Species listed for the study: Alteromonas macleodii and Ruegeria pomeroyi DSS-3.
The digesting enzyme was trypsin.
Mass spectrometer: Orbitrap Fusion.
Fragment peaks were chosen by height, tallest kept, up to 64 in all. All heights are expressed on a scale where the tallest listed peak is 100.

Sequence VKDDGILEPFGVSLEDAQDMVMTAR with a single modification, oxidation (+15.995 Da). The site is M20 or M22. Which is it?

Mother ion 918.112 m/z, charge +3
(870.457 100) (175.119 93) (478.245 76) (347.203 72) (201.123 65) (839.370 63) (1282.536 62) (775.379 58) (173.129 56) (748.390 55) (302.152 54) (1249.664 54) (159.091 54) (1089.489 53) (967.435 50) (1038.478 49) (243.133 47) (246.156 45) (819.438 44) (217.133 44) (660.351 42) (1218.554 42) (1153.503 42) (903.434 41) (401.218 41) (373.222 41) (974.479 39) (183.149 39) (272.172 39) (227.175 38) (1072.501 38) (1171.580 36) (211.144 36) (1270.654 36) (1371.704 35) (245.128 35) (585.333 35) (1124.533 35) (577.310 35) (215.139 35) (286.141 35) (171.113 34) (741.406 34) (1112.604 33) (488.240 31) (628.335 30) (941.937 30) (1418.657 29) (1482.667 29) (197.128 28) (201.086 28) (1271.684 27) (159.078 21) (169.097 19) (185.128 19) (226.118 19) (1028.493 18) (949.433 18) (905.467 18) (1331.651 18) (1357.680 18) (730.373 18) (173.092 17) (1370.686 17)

It is on M20, making the peptide VKDDGILEPFGVSLEDAQDM(+15.99)VMTAR. y4 at 478.245 and y5 at 577.310: consistent with M20, not with M22.

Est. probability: 99%
Peak labels: 175.119: y1, 211.144: b2-NH3, 246.156: y2, 286.141: int. DGI, 302.152: int. PFG, 347.203: y3, 401.218: int. PFGV, 478.245: y4, 577.310: y5, 628.335: b6, 660.351: y6-CH4SO, 741.406: b7, 775.379: y7-CH4SO, 839.370: y7, 870.457: b8, 903.434: y8-CH4SO, 941.937: y17 2+, 949.433: y8-H2O, 967.435: y8, 1038.478: y9, 1153.503: y10, 1171.580: b11, 1270.654: b12, 1282.536: y11, 1357.680: b13, 1418.657: y13-CH4SO, 1482.667: y13